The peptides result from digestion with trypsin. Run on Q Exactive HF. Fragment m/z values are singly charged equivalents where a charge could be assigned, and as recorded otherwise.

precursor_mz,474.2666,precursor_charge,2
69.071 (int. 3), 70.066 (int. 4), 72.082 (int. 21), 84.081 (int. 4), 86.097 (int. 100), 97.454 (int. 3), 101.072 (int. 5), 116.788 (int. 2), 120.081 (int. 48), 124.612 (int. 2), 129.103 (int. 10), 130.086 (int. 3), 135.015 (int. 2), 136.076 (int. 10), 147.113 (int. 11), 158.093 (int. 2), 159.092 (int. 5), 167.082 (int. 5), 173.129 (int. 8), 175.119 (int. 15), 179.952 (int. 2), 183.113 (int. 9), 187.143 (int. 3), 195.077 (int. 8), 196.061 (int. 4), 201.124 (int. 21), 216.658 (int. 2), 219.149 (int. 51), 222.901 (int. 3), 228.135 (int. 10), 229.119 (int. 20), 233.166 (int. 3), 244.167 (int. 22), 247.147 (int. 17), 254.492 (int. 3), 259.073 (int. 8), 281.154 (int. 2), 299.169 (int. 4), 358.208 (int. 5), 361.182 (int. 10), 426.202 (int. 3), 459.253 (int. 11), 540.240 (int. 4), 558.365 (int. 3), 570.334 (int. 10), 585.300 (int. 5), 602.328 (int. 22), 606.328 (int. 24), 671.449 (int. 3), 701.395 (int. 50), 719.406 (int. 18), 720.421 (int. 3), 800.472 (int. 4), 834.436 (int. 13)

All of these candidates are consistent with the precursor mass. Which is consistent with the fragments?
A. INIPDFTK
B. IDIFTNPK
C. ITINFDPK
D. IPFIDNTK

B
Series b and y, matched ions: 3 for A, 8 for B, 3 for C and 3 for D.

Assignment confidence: probable
Identified fragments:
* 70.066 = imm(P)
* 84.081 = imm(K-NH3)
* 86.097 = imm(L/I)
* 120.081 = imm(F)
* 129.103 = y1-H2O
* 130.086 = y1-NH3
* 147.113 = y1
* 201.124 = a2
* 229.119 = b2
* 244.167 = y2
* 358.208 = y3
* 459.253 = y4
* 606.328 = y5
* 701.395 = y6-H2O
* 719.406 = y6
* 834.436 = y7